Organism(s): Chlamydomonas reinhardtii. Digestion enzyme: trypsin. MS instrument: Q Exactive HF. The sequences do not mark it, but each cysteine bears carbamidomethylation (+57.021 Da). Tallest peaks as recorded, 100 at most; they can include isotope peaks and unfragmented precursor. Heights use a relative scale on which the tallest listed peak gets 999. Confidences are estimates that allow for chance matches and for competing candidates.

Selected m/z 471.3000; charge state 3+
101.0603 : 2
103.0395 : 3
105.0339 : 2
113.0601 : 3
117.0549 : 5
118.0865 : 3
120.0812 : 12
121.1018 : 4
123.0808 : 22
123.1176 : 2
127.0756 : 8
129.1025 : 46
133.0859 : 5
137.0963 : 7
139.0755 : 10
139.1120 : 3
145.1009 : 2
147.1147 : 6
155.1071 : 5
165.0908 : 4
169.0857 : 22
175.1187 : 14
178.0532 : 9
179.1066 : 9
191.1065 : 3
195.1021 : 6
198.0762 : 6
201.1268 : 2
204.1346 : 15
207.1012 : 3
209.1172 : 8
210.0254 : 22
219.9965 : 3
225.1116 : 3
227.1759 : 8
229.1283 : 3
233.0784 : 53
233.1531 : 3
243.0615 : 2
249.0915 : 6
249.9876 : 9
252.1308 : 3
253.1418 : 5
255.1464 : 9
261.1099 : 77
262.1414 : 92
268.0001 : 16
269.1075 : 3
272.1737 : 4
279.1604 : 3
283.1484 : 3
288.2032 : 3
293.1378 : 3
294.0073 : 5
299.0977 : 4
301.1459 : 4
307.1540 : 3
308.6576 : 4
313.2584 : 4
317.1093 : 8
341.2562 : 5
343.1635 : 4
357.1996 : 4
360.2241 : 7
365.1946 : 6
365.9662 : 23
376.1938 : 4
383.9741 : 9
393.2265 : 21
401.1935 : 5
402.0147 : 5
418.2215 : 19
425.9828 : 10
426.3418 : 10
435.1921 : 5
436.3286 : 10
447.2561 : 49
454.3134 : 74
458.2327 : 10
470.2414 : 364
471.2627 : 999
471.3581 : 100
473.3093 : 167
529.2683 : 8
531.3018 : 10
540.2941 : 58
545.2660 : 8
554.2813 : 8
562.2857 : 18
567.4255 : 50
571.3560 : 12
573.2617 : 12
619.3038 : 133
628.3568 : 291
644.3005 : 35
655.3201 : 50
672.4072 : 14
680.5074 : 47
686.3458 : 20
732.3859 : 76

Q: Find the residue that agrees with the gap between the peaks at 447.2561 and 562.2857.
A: The spacing of 115.0296 matches aspartate (D), whose residue mass is 115.0269.

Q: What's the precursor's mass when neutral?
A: By the relation M = (m/z − 1.00728) × 3, M is 1410.878 Da.

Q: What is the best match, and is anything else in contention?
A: LLKVIILGDSGVGK
Est. probability: 99%

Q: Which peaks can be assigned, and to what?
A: y1 = 147.1147, y2 = 204.1346, y4 = 360.2241, y5 = 447.2561, y6 = 562.2857, y7 = 619.3038, y8 = 732.3859, b2 = 227.1759, b5 = 567.4255, b6 = 680.5074, y1-H2O = 129.1025, y7-H2O^2 = 301.1459, b4-H2O = 436.3286, int. GDSG = 317.1093, int. LKV = 341.2562

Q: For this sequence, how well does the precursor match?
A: Computed m/z 471.3009, giving -2.0 ppm error.

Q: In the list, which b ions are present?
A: b2, b5 and b6.